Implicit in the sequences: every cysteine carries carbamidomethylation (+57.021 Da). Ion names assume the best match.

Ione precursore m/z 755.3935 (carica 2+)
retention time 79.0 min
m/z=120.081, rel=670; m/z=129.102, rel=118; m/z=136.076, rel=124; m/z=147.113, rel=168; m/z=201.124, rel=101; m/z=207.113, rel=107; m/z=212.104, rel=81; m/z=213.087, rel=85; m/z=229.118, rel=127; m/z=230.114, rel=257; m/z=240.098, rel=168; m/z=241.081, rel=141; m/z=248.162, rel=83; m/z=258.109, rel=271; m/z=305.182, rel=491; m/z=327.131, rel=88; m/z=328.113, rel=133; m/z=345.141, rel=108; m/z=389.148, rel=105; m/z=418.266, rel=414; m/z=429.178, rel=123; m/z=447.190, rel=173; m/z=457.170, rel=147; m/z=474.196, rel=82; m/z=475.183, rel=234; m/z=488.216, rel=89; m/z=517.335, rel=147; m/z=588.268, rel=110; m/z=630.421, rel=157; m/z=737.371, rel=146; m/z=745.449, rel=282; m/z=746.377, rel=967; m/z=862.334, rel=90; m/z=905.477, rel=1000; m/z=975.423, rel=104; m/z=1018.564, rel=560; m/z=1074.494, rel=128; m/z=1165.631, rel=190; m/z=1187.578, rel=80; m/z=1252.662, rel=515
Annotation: y1 +K = 147.113, y2 +T = 248.162, y3 +G = 305.182, y4 +I = 418.266, y5 +V = 517.335, y6 +L = 630.421, y7 +D = 745.449, y8 +C = 905.477, y9 +L = 1018.564, y10 +F = 1165.631, y11 +S = 1252.662, b2 +QE = 258.109, b3 +S = 345.141, y1-18 = 129.102, b2-18 = 240.098, b2-17 = 241.081, b3-18 = 327.131, b3-17 = 328.113, b4-18 = 474.196, b4-17 = 475.183, b5-17 = 588.268, b7-18 = 862.334, b8-18 = 975.423, b9-18 = 1074.494, b10-18 = 1187.578, a2 = 230.114, precursor-18(2+) = 746.377, int. DL-28 = 201.124, int. DL = 229.118, int. LCD = 389.148, int. CDLV = 488.216, immonium F = 120.081
Rank 1: QESFLCDLVIGTK (confidence 0.90)
PTMs: only the fixed ones
Chemical formula: C66H108N16O22S
Calculated mass: 1508.7545 Da
Mass error: +11.9 ppm
Intensity explained: 89%
Bonds covered: 11 of 12
Protein: Kelch-like protein 31 (Klhl31, Q8BWA5)
Position in protein: 68-80
Organism: Mus musculus
Order not fixed by the main ion series: Q1-E2

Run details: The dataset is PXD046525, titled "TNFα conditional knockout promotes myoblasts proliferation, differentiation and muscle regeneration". Taxon: Mus musculus. Sample conditions: material: primary myoblasts; genotype: floxed control (Tnf flox); time: 2 days differentiation; extract: nuclear protein fraction. The digesting enzyme was trypsin. Recorded with HCD fragmentation (instrument: Orbitrap Exploris 480).